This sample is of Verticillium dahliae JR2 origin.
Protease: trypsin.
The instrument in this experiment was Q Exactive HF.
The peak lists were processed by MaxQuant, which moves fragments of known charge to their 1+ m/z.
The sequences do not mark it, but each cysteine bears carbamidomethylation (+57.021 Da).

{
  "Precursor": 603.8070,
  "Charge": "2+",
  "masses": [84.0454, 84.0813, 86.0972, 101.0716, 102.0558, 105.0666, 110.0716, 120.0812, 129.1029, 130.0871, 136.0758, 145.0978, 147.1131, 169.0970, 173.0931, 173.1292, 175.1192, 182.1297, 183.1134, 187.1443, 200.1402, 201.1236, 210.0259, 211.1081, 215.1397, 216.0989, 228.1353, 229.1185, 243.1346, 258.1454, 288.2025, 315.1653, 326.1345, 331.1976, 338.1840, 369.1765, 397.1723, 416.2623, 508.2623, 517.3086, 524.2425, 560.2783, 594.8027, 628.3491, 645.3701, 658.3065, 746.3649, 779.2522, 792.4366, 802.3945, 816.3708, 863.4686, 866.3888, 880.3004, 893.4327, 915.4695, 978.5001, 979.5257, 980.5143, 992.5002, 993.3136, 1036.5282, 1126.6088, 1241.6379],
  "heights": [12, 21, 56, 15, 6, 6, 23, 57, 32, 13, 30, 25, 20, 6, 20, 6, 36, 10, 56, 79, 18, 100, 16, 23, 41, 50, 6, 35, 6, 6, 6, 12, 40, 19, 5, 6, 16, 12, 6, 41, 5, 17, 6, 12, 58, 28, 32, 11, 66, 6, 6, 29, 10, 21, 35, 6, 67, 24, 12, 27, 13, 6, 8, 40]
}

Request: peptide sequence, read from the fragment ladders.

The precursor, m/z 603.8070 with charge state 2+, has neutral mass 1205.599 Da.

In the y series, reading runs from the C-terminus and begins at water plus a proton (19.018):
y1 175.1192: +156.1014 = R
y2 288.2025: +113.0833 = L/I
y3 416.2623: +128.0598 = Q
y4 517.3086: +101.0463 = T
y5 645.3701: +128.0615 = Q
y6 792.4366: +147.0665 = F
y7 863.4686: +71.0320 = A
y8 978.5001: +115.0315 = D
Gap from the last y ion to MH+: 228.11 = maybe D + L/I, or E + V, or M + P; order not shown

Combined: [228.11]DAFQTQLR. These steps give only the mass of each gap. L stands for leucine or isoleucine, which have the same mass.

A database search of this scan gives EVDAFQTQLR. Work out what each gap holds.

228.11 = EV (calculated 228.111)
Peptide mass: 1205.604 Da (calculated).

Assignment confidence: almost certain, 99%
Ions assigned: imm. E-H2O 84.0454, imm. L/I 86.0972, imm. Q 101.0716, a1 102.0558, imm. F 120.0812, y1 175.1192, a2 201.1236, b2-H2O 211.1081, b2 229.1185, y2 288.2025, b3-H2O 326.1345, b4-H2O 397.1723, y3 416.2623, y4 517.3086, parent-H2O^2 594.8027, y5 645.3701, y6 792.4366, y7 863.4686, y8 978.5001